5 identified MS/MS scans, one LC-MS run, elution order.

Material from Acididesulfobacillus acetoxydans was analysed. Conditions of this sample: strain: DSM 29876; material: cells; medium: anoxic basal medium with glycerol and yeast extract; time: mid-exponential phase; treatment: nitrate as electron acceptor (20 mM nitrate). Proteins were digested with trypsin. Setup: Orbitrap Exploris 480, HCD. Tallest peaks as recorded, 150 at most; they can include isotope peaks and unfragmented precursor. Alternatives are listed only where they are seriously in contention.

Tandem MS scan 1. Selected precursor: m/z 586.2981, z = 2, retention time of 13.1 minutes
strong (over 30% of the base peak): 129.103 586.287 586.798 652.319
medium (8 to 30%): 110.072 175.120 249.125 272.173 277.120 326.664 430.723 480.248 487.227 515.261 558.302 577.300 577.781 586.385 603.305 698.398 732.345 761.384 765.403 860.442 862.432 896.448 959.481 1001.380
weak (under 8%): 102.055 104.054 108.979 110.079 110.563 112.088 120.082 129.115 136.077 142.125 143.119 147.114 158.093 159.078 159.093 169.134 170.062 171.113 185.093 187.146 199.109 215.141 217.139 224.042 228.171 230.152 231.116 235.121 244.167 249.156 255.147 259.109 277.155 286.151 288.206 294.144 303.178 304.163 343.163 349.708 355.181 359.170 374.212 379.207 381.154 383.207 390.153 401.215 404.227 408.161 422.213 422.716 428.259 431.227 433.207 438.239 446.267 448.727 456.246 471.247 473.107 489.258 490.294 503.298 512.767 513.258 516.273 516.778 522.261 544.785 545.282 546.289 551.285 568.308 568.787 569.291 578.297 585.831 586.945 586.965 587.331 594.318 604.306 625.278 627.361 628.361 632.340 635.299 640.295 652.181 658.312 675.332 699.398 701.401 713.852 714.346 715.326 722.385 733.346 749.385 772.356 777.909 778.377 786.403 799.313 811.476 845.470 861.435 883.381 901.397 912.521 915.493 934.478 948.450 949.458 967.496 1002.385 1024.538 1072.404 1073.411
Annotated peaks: [(577.781, "p-NH3++"), (732.345, "y_5"), (175.120, "y_1"), (603.305, "y_4"), (430.723, "y_6++"), (860.442, "y_6"), (577.300, "p-H2O++"), (569.291, "b_5"), (733.346, "y_5 iso1"), (489.258, "y_3"), (431.227, "y_6++ iso1"), (522.261, "y_8-NH3++"), (604.306, "y_4 iso1"), (551.285, "b_5-H2O"), (714.346, "y_5-H2O"), (159.093, "imm W"), (303.178, "y_2"), (129.115, "imm R"), (422.213, "y_6-NH3++"), (471.247, "y_7-H2O++"), (715.326, "y_5-NH3"), (422.716, "y_6-NH3++ iso1"), (294.144, "b_3-H2O"), (185.093, "a_2"), (158.093, "y_1-NH3"), (112.088, "imm R-NH3"), (286.151, "y_2-NH3"), (102.055, "imm E")]
Proposed peptides:
- (pyro)-QTVKENWQR	near certain
Mods: cyclisation to pyroglutamate on the N-terminus
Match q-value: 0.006
Neutral mass: 1170.582 Da
Likely also present: EFMIHNEPR (2+), giving y_2 272.173, b_2 277.120, y_3 401.215, b_3 408.161, y_4 515.261, y_5 652.319, y_6 765.403, y_7 896.448, b_7 901.397

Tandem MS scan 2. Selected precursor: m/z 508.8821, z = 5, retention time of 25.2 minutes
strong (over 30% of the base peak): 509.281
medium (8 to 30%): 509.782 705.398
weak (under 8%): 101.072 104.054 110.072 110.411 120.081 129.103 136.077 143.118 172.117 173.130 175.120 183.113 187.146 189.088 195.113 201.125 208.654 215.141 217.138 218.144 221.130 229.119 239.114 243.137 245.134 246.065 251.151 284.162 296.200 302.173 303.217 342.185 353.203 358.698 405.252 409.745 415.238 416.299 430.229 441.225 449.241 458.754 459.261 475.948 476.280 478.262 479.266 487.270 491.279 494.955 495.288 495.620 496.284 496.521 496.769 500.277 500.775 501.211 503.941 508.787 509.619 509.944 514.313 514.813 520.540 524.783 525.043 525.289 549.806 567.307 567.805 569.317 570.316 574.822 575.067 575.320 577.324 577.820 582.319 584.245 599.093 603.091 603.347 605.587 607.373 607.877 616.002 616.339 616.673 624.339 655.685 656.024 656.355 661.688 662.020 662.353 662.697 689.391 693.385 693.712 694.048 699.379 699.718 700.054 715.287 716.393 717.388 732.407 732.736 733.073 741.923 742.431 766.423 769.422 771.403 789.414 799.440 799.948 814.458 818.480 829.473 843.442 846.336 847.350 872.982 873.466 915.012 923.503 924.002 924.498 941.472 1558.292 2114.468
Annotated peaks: [(104.054, "imm M"), (217.138, "a_2"), (494.955, "y_13+++"), (661.688, "y_17+++"), (699.718, "y_18+++ iso1"), (662.020, "y_17+++ iso1"), (175.120, "y_1"), (662.353, "y_17+++ iso2"), (495.288, "y_13+++ iso1"), (699.379, "y_18+++"), (120.081, "imm F"), (700.054, "y_18+++ iso2"), (923.503, "y_16++"), (732.407, "y_19+++"), (208.654, "y_3++"), (607.373, "y_10++"), (799.440, "y_14++"), (924.002, "y_16++ iso1"), (616.339, "y_16+++ iso1"), (732.736, "y_19+++ iso1"), (616.002, "y_16+++"), (110.072, "imm H"), (789.414, "b_21+++"), (742.431, "y_13++ iso1"), (582.319, "y_15+++"), (741.923, "y_13++"), (245.134, "b_2"), (616.673, "y_16+++ iso2"), (872.982, "y_15++"), (733.073, "y_19+++ iso2"), (799.948, "y_14++ iso1"), (607.877, "y_10++ iso1"), (416.299, "y_3"), (924.498, "y_16++ iso2"), (495.620, "y_13+++ iso2"), (405.252, "y_10+++"), (475.948, "y_12+++"), (303.217, "y_2"), (218.144, "a_2 iso1"), (476.280, "y_12+++ iso1"), (501.211, "int(HTFD)")]
Proposed peptides:
- MLTVIHTFDGPDKDRVLADIKR	near certain
Mods: none
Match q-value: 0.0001
Neutral mass: 2539.374 Da

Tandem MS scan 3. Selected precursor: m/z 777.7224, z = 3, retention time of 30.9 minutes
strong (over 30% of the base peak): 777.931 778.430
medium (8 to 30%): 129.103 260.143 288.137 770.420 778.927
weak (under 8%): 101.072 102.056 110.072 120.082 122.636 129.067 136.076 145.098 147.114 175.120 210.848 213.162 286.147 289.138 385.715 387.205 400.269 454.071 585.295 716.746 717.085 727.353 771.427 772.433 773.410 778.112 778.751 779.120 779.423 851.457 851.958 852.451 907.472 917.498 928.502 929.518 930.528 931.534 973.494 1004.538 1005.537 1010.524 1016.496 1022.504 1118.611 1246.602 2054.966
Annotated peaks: [(770.420, "y_7"), (288.137, "b_2"), (260.143, "a_2"), (771.427, "y_7 iso1"), (851.958, "y_16++ iso1"), (1004.538, "y_9"), (120.082, "imm F"), (1005.537, "y_9 iso1"), (772.433, "y_7 iso2"), (175.120, "y_1"), (101.072, "imm Q"), (851.457, "y_16++"), (400.269, "y_3"), (727.353, "b_6"), (585.295, "y_5-NH3"), (289.138, "b_2 iso1"), (917.498, "y_8"), (385.715, "y_7++"), (102.056, "imm E"), (387.205, "b_3")]
Proposed peptides:
- TWVDQPSSALELSFPASDPKR	very likely
Mods: none
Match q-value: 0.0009
Neutral mass: 2330.145 Da

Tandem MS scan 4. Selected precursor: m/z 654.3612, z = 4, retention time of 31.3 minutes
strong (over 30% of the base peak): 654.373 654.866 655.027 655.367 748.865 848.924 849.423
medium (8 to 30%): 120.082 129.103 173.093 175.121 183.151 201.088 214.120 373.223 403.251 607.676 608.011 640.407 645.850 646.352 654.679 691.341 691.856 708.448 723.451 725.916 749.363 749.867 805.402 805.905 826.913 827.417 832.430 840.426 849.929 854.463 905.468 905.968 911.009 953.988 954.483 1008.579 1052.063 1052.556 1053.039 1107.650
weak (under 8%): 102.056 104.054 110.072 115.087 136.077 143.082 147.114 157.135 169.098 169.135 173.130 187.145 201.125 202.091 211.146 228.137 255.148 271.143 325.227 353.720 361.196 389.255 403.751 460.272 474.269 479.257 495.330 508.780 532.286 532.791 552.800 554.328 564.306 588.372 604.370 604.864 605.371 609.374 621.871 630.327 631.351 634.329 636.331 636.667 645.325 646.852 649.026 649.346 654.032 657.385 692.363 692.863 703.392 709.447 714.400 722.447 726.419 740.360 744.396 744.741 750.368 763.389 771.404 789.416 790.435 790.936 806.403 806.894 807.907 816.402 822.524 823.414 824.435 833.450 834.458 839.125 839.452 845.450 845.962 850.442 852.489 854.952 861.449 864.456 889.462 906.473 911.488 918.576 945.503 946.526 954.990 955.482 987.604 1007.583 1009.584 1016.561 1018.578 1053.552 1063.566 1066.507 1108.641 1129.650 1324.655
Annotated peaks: [(849.423, "y_14++ iso1"), (848.924, "y_14++"), (748.865, "y_12++"), (749.363, "y_12++ iso1"), (691.341, "y_11++"), (708.448, "b_7"), (849.929, "y_14++ iso2"), (1052.556, "y_18++ iso1"), (954.483, "y_16++ iso1"), (1052.063, "y_18++"), (905.468, "y_15++"), (373.223, "y_3"), (805.402, "y_13++"), (953.988, "y_16++"), (905.968, "y_15++ iso1"), (805.905, "y_13++ iso1"), (120.082, "imm F"), (403.251, "b_8++"), (749.867, "y_12++ iso2"), (175.121, "y_1"), (214.120, "b_2"), (840.426, "y_14-NH3++"), (954.990, "y_16++ iso2"), (136.077, "imm Y"), (709.447, "b_7 iso1"), (906.473, "y_15++ iso2"), (636.331, "y_16+++"), (839.452, "y_22+++ iso1"), (552.800, "y_9++"), (634.329, "y_10++"), (636.667, "y_16+++ iso1"), (839.125, "y_22+++"), (102.056, "imm E"), (806.403, "y_13++ iso2"), (744.396, "y_19+++"), (918.576, "b_9"), (479.257, "y_8++"), (271.143, "b_3"), (255.148, "y_2-NH3"), (987.604, "b_10-H2O"), (403.751, "b_8++ iso1"), (325.227, "int(KPV)"), (750.368, "y_12++ iso3"), (740.360, "y_12-NH3++"), (609.374, "b_6")]
Proposed peptides:
- VNGLKPVPLSLDNYFLAREDTPR	near certain
Mods: none
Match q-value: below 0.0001
Neutral mass: 2613.416 Da
Likely also present: AALQEHALLALEDKVWR (3+), giving b_2 143.082, y_3 460.272, y_5 703.392, b_8 834.458, y_8 1016.561, b_10 1018.578, y_9 1129.650

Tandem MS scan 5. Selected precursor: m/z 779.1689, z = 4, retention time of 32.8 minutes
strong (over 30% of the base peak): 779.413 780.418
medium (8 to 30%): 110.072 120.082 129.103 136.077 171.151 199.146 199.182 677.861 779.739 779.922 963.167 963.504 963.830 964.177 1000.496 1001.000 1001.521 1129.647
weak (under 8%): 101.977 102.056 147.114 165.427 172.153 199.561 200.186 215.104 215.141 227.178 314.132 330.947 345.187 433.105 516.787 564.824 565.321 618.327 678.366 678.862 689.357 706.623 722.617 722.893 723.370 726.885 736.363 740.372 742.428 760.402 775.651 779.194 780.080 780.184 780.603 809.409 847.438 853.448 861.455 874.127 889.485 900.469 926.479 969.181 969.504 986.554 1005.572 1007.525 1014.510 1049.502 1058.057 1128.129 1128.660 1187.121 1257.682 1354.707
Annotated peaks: [(199.182, "a_2"), (1001.000, "y_19++ iso1"), (963.830, "y_27+++ iso2"), (129.103, "y_1-H2O"), (963.504, "y_27+++ iso1"), (963.167, "y_27+++"), (120.082, "imm F"), (1000.496, "y_19++"), (110.072, "imm H"), (760.402, "y_7"), (689.357, "y_6"), (861.455, "y_8"), (227.178, "b_2"), (147.114, "y_1"), (102.056, "imm E"), (740.372, "y_14++"), (345.187, "y_6++"), (742.428, "b_7"), (618.327, "y_5"), (200.186, "a_2 iso1")]
Proposed peptides:
- IITTEAIMKIPSAQHLAFSAETAAEDARK	very likely
Mods: none
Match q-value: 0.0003
Neutral mass: 3112.646 Da